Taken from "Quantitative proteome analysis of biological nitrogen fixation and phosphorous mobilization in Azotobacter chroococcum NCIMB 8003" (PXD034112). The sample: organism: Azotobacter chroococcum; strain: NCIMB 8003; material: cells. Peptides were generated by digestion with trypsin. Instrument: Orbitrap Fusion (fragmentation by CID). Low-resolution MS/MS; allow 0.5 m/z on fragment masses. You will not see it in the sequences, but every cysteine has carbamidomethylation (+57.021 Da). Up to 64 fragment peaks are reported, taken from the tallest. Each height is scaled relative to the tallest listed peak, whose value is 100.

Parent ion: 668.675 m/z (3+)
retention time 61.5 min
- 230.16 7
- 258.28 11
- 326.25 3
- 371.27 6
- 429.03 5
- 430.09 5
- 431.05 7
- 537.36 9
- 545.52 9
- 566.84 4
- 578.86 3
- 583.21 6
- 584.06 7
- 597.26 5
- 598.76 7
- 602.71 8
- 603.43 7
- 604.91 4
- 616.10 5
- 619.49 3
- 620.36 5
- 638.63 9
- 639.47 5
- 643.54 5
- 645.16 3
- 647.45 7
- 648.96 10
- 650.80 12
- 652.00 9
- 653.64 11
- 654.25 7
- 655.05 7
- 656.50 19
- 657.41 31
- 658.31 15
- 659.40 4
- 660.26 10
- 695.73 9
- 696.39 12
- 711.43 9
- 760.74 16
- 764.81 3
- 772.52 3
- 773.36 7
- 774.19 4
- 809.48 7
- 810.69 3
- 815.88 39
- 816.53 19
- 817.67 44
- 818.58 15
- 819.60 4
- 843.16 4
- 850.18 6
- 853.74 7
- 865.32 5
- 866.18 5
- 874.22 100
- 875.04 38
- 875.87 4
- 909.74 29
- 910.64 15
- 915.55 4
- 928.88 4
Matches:
  WALNEDAMGTEKLAEGIR | 99%
Modifications: none | Chemical formula: C86H138N24O29S | Explained intensity: 35% | Bond coverage: 6 of 17 | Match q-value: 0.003 | Measured neutral mass: 2003.003 Da | Order not fixed by the main ion series: E5-D6, A7-M8, G9-R18
Annotated peaks: a(2) 230.16; b(2) 258.28; b(3) 371.27; y(10)(2+) 537.36; y(5) or b(10)(2+) 545.52; y(12)(2+) 638.63; b(6)-18 711.43; y(14)(2+) 760.74; y(15)(2+) 817.67; y(16)(2+) 874.22; y(17)(2+) 909.74